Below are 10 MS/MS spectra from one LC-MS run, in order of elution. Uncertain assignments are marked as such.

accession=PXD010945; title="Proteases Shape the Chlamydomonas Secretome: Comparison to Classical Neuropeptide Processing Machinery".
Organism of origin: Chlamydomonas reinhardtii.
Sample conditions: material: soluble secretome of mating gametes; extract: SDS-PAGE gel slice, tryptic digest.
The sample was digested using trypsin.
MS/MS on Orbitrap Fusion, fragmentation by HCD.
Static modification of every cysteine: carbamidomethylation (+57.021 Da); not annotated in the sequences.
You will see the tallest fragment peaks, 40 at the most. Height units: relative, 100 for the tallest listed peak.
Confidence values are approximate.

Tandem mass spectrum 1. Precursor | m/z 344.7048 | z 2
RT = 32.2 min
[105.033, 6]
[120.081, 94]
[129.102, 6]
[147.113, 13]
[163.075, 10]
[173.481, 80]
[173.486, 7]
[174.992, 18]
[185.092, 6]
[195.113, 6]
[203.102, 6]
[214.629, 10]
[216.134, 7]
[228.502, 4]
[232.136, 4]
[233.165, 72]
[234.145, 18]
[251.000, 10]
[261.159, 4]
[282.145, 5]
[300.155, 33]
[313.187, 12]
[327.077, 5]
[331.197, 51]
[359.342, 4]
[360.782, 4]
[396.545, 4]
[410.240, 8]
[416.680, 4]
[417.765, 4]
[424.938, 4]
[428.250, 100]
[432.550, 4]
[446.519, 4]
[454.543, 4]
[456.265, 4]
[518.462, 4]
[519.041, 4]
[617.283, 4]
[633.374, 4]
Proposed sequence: none found
Precursor neutral mass: 687.395 Da

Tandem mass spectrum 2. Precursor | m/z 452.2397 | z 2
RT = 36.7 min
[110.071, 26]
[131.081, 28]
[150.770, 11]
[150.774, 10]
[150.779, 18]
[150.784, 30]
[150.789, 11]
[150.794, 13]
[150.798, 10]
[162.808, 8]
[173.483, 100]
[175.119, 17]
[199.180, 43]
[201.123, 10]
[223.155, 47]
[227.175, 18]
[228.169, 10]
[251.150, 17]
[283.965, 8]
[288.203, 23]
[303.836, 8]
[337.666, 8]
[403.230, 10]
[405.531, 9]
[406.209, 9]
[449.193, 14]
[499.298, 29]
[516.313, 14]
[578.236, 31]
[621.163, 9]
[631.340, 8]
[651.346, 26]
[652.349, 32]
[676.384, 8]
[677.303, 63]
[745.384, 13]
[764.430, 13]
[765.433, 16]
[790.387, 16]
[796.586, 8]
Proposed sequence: LLVECNR
Reliability: 90%
Monoisotopic mass: 902.4644 Da; Taxon: Chlamydomonas reinhardtii; Precursor neutral mass: 902.465 Da; Order not fixed by the main ion series: C5-N6
Peak identities: [(677.303, "y5"), (199.180, "a2"), (578.236, "y4"), (227.175, "b2"), (175.119, "y1"), (790.387, "y6"), (449.193, "y3")]

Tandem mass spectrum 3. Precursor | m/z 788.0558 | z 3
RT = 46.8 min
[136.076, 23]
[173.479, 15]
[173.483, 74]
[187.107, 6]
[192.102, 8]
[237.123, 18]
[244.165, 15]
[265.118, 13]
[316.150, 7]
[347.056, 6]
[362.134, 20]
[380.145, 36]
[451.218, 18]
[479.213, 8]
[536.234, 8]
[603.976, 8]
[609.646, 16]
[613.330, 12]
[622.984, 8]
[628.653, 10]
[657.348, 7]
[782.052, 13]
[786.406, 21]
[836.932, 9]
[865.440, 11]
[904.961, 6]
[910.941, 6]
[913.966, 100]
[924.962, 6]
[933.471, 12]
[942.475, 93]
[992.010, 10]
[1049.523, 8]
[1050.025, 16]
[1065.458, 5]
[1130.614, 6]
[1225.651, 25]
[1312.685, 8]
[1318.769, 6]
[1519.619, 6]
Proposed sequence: no confident match
Precursor neutral mass: 2361.146 Da

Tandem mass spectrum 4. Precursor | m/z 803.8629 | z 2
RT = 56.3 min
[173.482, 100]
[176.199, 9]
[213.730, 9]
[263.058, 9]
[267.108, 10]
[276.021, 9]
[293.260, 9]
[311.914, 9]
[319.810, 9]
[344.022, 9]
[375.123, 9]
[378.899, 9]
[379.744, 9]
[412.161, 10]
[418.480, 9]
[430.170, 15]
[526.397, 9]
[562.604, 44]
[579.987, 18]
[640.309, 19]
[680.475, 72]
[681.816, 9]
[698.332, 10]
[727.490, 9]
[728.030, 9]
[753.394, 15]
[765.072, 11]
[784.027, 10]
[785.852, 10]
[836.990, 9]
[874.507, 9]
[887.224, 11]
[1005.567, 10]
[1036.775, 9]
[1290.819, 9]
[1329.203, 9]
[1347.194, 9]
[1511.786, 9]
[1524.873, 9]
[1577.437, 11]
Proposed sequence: no reliable match
Precursor neutral mass: 1605.711 Da

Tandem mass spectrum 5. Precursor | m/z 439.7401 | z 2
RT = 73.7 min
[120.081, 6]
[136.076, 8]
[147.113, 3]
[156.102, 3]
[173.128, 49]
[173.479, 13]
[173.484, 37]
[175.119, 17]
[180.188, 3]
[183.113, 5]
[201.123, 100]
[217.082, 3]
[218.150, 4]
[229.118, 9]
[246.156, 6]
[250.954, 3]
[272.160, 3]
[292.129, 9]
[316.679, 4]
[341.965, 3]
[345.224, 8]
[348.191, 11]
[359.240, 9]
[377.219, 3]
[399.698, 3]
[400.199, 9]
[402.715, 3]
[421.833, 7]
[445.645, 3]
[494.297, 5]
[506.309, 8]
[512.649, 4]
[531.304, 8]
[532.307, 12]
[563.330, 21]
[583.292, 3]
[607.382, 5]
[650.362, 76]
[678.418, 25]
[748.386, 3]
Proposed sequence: DLSGFIAR
Reliability: 95%
Monoisotopic mass: 877.4658 Da; Taxon: Chlamydomonas reinhardtii; Precursor neutral mass: 877.466 Da; Order not fixed by the main ion series: D1-L2
Peak identities: [(201.123, "a2"), (650.362, "y6"), (563.330, "y5"), (175.119, "y1"), (292.129, "int(SGF)"), (359.240, "y3"), (229.118, "b2"), (506.309, "y4"), (120.081, "imm. F"), (246.156, "y2"), (316.679, "y6-H2O^2")]
Further peaks fit a co-eluting peptide: SLALYIAK [z=2] - y1 147.113, y2 218.150, b3 272.160, y4 494.297, y5 607.382, y6 678.418

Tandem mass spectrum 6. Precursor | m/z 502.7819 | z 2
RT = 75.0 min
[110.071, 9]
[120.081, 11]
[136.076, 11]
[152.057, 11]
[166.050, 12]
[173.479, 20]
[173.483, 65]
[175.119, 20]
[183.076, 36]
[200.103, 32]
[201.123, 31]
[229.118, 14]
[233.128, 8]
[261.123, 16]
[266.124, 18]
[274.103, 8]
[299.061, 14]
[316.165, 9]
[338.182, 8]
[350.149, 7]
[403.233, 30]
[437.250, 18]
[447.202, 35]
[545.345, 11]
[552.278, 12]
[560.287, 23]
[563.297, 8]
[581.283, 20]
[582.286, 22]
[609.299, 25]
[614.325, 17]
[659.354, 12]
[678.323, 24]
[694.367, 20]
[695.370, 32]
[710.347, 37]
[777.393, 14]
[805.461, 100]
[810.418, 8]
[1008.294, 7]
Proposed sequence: unidentified
Precursor neutral mass: 1003.549 Da
Several fragments fit a peptide of similar m/z: AGHPAFLVTGDVYR [z=3] - y1 175.119, b3 266.124, y2 338.182, y3 437.250, y4 552.278, b6 581.283, y5 609.299, b7 694.367, y6 710.347

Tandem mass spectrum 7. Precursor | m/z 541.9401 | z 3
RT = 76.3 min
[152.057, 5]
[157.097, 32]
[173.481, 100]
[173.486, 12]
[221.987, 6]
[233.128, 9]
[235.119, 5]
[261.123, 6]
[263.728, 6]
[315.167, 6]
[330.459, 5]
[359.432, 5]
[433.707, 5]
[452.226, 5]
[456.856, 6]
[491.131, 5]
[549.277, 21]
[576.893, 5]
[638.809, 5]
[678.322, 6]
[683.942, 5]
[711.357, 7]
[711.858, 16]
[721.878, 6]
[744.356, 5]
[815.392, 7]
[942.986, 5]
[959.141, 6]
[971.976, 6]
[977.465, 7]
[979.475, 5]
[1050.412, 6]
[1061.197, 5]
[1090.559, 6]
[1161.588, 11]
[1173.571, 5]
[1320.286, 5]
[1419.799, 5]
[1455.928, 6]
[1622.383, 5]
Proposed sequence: no confident match
Precursor neutral mass: 1622.798 Da

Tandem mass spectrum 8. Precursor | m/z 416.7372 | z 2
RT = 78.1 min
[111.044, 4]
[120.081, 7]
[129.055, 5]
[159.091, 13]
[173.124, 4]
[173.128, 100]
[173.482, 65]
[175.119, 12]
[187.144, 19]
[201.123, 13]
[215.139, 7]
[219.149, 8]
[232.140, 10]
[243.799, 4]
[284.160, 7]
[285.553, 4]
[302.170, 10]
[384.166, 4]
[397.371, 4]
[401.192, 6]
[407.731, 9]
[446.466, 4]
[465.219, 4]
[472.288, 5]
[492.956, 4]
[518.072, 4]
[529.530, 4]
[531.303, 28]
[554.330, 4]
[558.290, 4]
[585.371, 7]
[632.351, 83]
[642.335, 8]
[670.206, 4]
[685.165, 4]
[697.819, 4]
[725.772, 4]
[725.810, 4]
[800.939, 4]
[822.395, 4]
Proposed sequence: SLTLWGR
Reliability: 50%
Other contenders: something unlisted, 50%
Precursor neutral mass: 831.460 Da
Peak identities: [(173.128, "a2"), (632.351, "y5"), (531.303, "y4"), (187.144, "int(LT-CO)"), (159.091, "imm. W"), (201.123, "b2"), (175.119, "y1"), (302.170, "b3"), (232.140, "y2"), (407.731, "p-H2O^2"), (284.160, "b3-H2O"), (215.139, "int(LT)"), (401.192, "y3-NH3")]

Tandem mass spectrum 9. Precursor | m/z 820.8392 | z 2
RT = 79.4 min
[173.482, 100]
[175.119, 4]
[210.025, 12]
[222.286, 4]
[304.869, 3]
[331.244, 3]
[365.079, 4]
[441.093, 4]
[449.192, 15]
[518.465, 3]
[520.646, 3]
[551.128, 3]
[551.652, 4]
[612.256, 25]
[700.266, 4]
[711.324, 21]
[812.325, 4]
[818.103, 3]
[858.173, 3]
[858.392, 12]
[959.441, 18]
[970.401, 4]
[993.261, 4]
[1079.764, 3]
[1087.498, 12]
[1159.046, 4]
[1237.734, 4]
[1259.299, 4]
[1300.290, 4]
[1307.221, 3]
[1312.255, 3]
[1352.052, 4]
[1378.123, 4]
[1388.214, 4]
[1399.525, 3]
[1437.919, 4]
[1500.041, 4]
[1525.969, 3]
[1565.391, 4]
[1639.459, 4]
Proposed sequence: no reliable match
Precursor neutral mass: 1639.664 Da

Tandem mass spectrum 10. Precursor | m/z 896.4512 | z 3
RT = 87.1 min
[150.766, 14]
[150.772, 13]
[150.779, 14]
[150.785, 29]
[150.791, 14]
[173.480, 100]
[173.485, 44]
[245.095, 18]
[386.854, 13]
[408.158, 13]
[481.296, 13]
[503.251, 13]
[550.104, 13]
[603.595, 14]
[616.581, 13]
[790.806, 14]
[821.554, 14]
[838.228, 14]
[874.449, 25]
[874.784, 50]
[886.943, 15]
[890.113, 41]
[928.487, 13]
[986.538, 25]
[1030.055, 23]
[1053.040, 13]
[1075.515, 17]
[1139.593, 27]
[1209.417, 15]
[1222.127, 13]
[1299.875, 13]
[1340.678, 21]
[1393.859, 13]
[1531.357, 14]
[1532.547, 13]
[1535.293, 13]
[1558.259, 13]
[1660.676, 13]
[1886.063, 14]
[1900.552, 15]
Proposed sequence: no reliable match
Precursor neutral mass: 2686.332 Da